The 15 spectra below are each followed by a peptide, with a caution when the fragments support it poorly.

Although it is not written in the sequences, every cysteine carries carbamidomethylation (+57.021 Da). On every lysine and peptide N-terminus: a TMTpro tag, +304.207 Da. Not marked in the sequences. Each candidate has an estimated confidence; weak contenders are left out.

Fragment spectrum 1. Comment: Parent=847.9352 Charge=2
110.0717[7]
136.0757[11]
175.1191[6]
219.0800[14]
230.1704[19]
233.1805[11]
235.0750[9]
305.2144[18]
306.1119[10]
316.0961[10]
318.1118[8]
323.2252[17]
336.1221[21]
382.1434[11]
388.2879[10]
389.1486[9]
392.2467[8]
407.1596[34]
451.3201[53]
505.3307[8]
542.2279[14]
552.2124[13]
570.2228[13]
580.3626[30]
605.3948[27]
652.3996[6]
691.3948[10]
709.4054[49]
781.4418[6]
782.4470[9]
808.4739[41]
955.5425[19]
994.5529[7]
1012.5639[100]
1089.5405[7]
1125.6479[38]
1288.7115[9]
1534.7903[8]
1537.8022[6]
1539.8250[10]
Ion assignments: no assignments
Putative peptide: not identified
Measured neutral mass: 1693.856 Da

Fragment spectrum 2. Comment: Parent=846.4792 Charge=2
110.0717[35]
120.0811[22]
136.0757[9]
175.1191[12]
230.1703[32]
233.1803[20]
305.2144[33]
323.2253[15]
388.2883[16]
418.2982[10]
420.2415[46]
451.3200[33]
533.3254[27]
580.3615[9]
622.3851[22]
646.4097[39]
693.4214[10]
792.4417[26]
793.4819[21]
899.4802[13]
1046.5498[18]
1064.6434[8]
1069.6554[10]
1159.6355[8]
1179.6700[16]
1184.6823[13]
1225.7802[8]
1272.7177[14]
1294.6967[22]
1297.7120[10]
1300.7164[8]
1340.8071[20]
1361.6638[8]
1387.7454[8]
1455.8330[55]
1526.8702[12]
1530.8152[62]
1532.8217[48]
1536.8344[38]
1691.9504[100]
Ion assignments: no assignments
Putative peptide: no peptide assigned
Measured neutral mass: 1690.944 Da

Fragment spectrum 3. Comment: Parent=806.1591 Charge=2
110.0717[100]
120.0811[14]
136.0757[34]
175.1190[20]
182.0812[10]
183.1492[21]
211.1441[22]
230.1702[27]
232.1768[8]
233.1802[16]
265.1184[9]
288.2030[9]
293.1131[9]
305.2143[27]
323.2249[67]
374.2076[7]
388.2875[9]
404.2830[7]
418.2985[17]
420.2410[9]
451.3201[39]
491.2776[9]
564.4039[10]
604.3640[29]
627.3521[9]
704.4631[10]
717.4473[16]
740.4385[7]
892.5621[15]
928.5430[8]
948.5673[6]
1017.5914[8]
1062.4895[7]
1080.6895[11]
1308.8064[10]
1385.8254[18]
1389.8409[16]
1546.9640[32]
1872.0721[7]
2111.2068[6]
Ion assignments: no assignments
Putative peptide: none found
Measured neutral mass: 1610.304 Da

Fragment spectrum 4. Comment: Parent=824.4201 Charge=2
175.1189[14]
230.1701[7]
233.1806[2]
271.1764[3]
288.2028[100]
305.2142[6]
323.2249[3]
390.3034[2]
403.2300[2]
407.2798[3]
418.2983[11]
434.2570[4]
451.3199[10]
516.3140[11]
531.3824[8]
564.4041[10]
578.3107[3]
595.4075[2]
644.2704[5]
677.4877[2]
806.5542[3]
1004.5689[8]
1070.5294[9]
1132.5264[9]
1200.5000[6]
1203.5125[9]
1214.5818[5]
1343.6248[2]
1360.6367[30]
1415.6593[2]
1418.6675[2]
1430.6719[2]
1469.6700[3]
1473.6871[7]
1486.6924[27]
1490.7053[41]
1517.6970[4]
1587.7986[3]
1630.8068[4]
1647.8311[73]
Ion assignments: no assignments
Putative peptide: unassigned
Measured neutral mass: 1646.826 Da

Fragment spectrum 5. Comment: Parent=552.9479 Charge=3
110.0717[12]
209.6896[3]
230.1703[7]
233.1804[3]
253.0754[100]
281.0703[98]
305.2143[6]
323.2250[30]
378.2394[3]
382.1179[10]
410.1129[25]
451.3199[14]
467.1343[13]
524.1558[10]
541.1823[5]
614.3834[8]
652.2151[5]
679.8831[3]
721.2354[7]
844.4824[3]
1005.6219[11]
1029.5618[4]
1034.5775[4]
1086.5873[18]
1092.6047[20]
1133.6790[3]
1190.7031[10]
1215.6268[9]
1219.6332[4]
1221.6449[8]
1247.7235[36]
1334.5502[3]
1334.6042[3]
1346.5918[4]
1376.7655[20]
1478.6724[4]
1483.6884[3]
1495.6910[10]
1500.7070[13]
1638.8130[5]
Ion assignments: no assignments
Putative peptide: none found
Measured neutral mass: 1655.822 Da

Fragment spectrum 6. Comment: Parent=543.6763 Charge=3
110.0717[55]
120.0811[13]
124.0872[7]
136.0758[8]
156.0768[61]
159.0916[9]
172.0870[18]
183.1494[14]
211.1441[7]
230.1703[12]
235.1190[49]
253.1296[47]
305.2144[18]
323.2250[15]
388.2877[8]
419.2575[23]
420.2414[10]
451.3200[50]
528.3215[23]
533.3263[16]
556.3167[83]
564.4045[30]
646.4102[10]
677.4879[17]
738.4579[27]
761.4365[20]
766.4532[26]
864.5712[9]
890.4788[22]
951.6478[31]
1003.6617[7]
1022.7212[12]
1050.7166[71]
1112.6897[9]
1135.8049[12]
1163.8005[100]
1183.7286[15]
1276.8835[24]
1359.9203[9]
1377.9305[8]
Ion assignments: 451.3200 is y1 +K | 564.4045 is y2 +I | 677.4879 is y3 +L | 419.2575 is b1 +N | 556.3167 is b2 +H | 766.4532 is b4 +PL | 528.3215 is a2 | 738.4579 is a4 | 110.0717 is imm. H | 159.0916 is imm. W | 305.2144 is whole tag
Putative peptide: NHPLWLIK (prob. 0.95)
Elemental formula: C66[13C]14H127N15[15N]4O16
From protein: Phenylalanine--tRNA ligase, mitochondrial-like (LOC103061470, A0A9F5JAS9)
Measured neutral mass: 1628.007 Da

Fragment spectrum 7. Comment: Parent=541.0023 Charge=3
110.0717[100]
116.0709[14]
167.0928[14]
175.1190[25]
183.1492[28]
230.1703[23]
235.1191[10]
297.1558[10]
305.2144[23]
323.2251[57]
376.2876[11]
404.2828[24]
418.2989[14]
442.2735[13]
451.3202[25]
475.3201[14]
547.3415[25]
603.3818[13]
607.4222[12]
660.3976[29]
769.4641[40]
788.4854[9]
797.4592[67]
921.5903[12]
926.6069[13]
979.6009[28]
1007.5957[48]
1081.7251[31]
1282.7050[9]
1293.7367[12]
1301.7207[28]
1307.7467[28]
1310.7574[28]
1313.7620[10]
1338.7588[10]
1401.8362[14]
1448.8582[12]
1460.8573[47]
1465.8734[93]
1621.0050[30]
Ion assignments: 175.1190 is y1 +R | 607.4222 is y2 +K | 418.2989 is b1 +L | 547.3415 is b2 +E | 788.4854 is b4 +IQ | 1621.0050 is p | 305.2144 is whole tag
Putative peptide: LEIQPEKR (prob. 0.80); else none of these (prob. 0.20)
Measured neutral mass: 1619.985 Da

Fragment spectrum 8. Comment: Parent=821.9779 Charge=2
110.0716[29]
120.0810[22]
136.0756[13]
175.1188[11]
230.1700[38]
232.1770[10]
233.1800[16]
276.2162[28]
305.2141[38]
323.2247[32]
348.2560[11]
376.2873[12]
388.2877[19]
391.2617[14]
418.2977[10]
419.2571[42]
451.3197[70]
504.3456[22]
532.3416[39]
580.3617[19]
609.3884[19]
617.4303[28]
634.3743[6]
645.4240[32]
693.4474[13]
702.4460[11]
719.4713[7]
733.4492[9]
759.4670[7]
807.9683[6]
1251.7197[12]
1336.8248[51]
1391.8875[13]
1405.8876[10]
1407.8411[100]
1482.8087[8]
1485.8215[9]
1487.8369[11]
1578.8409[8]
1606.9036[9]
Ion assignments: 451.3197 is y1 +K | 418.2977 is b1 +L | 305.2141 is whole tag
Putative peptide: LCDVLGMVK (prob. 0.15); else NLM[+15.9949]NQLGTK (prob. 0.10); else none of these (prob. 0.75)
More than one sequence is compatible with the scan.
Measured neutral mass: 1641.941 Da

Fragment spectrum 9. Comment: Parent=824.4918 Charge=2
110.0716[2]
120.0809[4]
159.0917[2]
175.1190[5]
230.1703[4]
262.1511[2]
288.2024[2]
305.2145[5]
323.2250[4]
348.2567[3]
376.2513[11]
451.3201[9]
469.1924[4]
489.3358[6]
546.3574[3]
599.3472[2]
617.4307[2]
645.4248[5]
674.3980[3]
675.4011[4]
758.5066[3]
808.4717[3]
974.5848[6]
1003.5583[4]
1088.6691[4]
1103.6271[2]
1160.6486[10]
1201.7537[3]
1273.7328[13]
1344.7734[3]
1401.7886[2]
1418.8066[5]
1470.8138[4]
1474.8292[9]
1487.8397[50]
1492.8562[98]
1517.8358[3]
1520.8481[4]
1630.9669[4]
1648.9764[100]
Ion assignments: 175.1190 is y1 +R | 262.1511 is y2 +S | 1003.5583 is y9 | 489.3358 is b2 +IA | 645.4248 is b3 +R | 1160.6486 is b8 | 1273.7328 is b9 +I | 617.4307 is a3 | 305.2145 is whole tag
Putative peptide: IARACGARIISR (prob. 0.80); else none of these (prob. 0.20)
Measured neutral mass: 1646.969 Da

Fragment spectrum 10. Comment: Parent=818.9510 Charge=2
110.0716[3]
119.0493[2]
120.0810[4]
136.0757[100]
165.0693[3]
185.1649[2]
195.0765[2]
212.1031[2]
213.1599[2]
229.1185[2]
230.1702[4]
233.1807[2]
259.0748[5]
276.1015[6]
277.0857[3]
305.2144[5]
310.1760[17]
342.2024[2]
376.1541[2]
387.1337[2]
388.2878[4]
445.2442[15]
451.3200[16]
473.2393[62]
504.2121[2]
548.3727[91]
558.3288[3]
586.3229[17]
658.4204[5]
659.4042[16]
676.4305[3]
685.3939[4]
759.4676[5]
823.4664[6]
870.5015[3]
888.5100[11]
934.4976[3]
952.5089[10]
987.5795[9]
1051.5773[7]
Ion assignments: no assignments
Putative peptide: unassigned
Measured neutral mass: 1635.887 Da

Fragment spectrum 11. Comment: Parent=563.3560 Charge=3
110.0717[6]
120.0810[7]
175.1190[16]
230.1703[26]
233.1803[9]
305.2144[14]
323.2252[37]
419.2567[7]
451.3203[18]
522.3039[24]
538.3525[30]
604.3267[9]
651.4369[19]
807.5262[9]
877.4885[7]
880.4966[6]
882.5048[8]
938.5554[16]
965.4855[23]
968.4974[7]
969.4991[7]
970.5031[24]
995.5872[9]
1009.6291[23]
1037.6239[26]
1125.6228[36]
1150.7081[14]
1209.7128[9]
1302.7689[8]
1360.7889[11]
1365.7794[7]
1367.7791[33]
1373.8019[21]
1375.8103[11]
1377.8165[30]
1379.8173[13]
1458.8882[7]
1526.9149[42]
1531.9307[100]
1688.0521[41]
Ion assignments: 451.3203 is y1 +K | 538.3525 is y2 +S | 651.4369 is y3 +L | 419.2567 is b1 +N | 1037.6239 is b4 +KAD | 1150.7081 is b5 +L | 1009.6291 is a4 | 1688.0521 is p | 305.2144 is whole tag
Putative peptide: NKADLSK (prob. 0.75); else none of these (prob. 0.25)
Measured neutral mass: 1687.046 Da

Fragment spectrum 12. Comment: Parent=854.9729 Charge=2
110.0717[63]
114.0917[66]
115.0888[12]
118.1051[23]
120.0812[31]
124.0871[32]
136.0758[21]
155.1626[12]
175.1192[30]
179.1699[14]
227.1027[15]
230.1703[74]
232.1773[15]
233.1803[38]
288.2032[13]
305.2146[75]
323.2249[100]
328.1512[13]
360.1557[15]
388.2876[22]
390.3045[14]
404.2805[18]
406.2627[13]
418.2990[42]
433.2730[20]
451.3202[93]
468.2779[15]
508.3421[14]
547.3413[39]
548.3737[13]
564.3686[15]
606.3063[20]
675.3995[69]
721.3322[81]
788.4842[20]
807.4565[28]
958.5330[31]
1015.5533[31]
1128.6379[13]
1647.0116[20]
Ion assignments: no assignments
Putative peptide: no reliable match
Measured neutral mass: 1707.931 Da

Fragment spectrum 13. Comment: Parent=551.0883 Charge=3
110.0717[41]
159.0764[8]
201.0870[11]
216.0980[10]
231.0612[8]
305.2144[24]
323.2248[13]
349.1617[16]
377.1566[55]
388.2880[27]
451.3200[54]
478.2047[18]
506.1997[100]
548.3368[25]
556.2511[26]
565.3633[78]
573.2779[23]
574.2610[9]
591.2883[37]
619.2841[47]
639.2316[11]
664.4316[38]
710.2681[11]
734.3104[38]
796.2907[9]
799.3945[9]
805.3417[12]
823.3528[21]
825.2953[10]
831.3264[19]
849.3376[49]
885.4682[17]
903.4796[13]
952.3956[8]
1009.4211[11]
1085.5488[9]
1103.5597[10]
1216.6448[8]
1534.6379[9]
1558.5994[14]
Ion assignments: no assignments
Putative peptide: not identified
Measured neutral mass: 1650.243 Da

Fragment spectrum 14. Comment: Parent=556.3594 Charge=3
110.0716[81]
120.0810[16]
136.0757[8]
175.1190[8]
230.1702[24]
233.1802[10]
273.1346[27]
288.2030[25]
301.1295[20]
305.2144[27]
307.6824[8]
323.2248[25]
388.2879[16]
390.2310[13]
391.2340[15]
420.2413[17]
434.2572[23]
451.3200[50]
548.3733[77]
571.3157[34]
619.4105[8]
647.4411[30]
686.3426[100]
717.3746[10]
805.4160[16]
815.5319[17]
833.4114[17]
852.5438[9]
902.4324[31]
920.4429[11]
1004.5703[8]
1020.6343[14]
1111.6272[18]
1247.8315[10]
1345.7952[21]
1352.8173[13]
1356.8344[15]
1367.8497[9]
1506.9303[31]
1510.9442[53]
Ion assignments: 451.3200 is y1 +K | 647.4411 is y3 +PV | 815.5319 is y5 +PA | 1247.8315 is y6 +K | 420.2413 is b1 +D | 852.5438 is b2 +K | 1020.6343 is b4 +PA | 305.2144 is whole tag
Putative peptide: DKPAPVK (prob. 0.60); else none of these (prob. 0.40)
Measured neutral mass: 1666.056 Da

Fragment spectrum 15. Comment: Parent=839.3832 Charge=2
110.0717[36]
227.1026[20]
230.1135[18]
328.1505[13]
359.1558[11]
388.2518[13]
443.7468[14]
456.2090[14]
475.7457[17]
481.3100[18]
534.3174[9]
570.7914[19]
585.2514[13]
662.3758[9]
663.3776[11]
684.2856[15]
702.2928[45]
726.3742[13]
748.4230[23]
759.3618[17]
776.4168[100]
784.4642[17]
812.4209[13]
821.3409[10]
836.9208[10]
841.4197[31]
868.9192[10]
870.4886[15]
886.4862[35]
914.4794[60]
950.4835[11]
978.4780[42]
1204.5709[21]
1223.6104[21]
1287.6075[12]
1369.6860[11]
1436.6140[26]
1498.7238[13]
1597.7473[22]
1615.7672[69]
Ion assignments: no assignments
Putative peptide: unassigned
Measured neutral mass: 1676.752 Da

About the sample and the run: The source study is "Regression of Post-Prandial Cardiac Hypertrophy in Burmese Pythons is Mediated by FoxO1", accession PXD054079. Biological source: Python bivittatus. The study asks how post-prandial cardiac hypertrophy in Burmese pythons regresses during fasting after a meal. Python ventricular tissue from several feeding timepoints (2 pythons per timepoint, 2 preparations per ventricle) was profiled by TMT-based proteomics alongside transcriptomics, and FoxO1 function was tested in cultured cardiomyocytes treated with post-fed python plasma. Proteolysis was carried out with trypsin. Instrument | Q Exactive HF-X. Fragment m/z values are singly charged equivalents where a charge could be assigned, and as recorded otherwise.